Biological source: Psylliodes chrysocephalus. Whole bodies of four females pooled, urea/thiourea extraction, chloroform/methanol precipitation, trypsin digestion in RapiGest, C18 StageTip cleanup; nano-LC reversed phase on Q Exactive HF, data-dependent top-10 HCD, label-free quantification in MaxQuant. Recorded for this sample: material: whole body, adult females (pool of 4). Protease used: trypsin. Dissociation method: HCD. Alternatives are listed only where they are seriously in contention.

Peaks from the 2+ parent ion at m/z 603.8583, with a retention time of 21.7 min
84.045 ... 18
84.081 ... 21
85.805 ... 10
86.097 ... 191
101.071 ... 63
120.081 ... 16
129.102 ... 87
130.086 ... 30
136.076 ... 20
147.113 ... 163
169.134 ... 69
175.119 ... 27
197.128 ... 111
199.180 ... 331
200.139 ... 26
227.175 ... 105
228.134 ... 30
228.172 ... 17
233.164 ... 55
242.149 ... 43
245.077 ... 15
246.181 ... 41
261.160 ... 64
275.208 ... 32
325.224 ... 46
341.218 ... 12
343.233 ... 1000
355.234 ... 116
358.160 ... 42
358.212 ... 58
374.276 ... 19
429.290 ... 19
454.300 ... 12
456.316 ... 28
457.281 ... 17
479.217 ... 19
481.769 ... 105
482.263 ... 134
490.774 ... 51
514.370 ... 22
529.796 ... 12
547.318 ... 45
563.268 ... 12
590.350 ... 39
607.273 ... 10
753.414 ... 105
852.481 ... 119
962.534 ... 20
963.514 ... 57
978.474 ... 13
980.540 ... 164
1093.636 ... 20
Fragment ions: 147.113 y1, 275.208 y2, 374.276 y3, 590.350 y5, 753.414 y6, 852.481 y7, 980.540 y8, 490.774 y8++, 547.318 y9++, 227.175 b2, 355.234 b3, 454.300 b4, 129.102 y1-H2O, 130.086 y1-NH3, 962.534 y8-H2O, 963.514 y8-NH3, 481.769 y8-H2O++, 482.263 y8-NH3++, 199.180 a2, 200.139 QV-CO internal, 228.134 QV internal, 228.172 VK internal, 242.149 IQ internal, 341.218 IQV internal, 479.217 VYSE internal, 84.045 immonium E-H2O, 84.081 immonium K-NH3, 86.097 immonium L/I, 101.071 immonium Q, 136.076 immonium Y
Interpretation: IIQVYSEVKK 0.99
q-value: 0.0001
Protein match: ATP synthase subunit b (PSYICH_LOCUS5346, A0A9P0CQM4)
Protein positions: 188-197
Species: Psylliodes chrysocephalus
Measured neutral mass: 1205.702 Da
Order not fixed by the main ion series: S6-E7